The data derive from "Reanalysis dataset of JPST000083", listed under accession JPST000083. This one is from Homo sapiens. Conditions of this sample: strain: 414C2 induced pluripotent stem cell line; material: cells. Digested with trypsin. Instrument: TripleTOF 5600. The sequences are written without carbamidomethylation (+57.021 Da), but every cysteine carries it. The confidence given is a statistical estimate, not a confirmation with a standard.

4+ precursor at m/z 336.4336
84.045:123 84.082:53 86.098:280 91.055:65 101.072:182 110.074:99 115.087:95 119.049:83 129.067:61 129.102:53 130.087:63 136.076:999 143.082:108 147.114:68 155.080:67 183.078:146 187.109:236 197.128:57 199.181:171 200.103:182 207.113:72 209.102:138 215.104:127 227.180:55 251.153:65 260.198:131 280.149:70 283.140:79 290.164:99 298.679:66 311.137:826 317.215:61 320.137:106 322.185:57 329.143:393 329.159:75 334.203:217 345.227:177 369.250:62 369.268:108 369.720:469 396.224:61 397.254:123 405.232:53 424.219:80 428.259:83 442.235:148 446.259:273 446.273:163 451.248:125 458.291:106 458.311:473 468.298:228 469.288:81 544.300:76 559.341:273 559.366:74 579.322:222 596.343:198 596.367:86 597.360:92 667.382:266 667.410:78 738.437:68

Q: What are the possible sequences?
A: EAQLYAAQAHLK (confident)

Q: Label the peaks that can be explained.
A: 136.076: imm. Y, 311.137: b3-H2O, 369.720: y7 2+, 329.143: b3, 86.098: imm. L/I, 667.382: y6, 468.298: y4, 579.322: y5-NH3, 334.203: y6 2+, 596.343: y5, 101.072: imm. Q, 200.103: int(AQ), 442.235: b4, 183.078: b2-H2O, 260.198: y2, 451.248: y8 2+, 397.254: y3, 84.045: imm. E-H2O, 143.082: int(AA), 290.164: y5-NH3 2+, 110.074: imm. H, 115.087: int(AA-CO), 424.219: b4-H2O, 738.437: y7, 147.114: y1, 298.679: y5 2+, 251.153: int(HL), 130.087: y1-NH3, 405.232: y11 3+, 84.082: imm. K-NH3, 129.102: y1-H2O

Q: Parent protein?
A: Nuclear autoantigenic sperm protein (NASP, P49321), residues 536 to 547.

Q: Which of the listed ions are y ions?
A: y1, y2, y3, y4, y5, y6, y7, y8 and y11.

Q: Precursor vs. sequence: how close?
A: Calculated m/z 336.4333 implies an error of +0.9 ppm.